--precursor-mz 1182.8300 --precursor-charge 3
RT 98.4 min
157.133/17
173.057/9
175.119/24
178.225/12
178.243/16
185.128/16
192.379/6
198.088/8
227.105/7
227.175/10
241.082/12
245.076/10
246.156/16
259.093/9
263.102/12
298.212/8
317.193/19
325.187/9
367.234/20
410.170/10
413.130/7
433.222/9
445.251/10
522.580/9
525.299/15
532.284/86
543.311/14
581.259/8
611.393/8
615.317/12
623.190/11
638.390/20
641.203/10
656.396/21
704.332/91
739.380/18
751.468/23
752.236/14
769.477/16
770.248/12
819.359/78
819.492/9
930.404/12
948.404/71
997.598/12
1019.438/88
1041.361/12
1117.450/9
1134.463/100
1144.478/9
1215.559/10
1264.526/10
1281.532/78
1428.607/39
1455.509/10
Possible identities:
1. ALLGTSLLLDGVES(ph)ES(ph)DEEFFDAEDGDSQAAR [99%]
Modified residues: phosphorylation on S14 and phosphorylation on S16
Chemical formula: C143H222N36O65P2
Precursor mass error: +1.0 ppm
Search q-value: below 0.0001
Protein's organism: Mus musculus
Peak labels:
175.119 → y1 +R
246.156 → y2 +A
317.193 → y3 +A
445.251 → y4 +Q
532.284 → y5 +S
704.332 → y7 +GD
819.359 → y8 +D
948.404 → y9 +E
1019.438 → y10 +A
1134.463 → y11 +D
1281.532 → y12 +F
1428.607 → y13 +F
185.128 → b2 +AL
298.212 → b3 +L
543.311 → b6 +GTS
656.396 → b7 +L
769.477 → b8 +L
997.598 → b10 +LD
525.299 → b6-H2O
638.390 → b7-H2O
751.468 → b8-H2O
157.133 → a2
173.057 → DG internal
227.175 → LL internal
241.082 → EE-H2O internal
245.076 → DE internal
259.093 → EE internal
263.102 → FD internal
410.170 → FFD internal

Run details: The sample was obtained from Mus musculus. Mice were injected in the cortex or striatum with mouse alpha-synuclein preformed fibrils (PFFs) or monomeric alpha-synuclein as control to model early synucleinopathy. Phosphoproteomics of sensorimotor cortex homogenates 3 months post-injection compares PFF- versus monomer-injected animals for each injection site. Conditions of this sample: strain: C57; material: sensorimotor cortex homogenate; treatment: alpha-synuclein preformed fibrils; time: 3 months post-injection; extract: phosphopeptide enrichment (PolyMAC). Proteins were cut into peptides with trypsin. Data were collected with HCD fragmentation on Orbitrap Fusion Lumos.